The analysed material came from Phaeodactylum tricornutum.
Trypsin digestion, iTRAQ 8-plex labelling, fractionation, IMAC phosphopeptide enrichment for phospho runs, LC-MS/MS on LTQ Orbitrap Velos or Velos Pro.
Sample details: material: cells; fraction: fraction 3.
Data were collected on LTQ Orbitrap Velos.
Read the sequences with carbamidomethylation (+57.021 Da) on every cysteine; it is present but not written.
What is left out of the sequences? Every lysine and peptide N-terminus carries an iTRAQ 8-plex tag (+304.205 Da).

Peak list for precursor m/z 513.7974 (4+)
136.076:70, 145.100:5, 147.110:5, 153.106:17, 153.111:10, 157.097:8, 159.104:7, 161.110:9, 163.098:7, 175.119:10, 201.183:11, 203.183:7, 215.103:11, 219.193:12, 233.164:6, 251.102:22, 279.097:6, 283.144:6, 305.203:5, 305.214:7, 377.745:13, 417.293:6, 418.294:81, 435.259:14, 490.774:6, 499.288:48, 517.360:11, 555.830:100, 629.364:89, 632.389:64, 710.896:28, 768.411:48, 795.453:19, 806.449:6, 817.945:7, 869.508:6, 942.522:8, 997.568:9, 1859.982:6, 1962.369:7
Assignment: LVDYFLQDFKR
Certainty: 99%
Modifications: only the fixed ones; Precursor mass error: -2.9 ppm; Explained intensity: 83%; Neutral mass: 2051.160 Da
Identified fragments: 175.119 y1, 377.745 y3^2, 869.508 y4, 435.259 y4^2, 997.568 y5, 499.288 y5^2, 555.830 y6^2, 629.364 y7^2, 710.896 y8^2, 768.411 y9^2, 817.945 y10^2, 418.294 b1, 517.360 b2, 632.389 b3, 795.453 b4, 942.522 b5, 490.774 y5-NH3^2, 215.103 int(VD), 251.102 int(DY-CO), 279.097 int(DY), 136.076 Imm-Y, 305.214 cleaved tag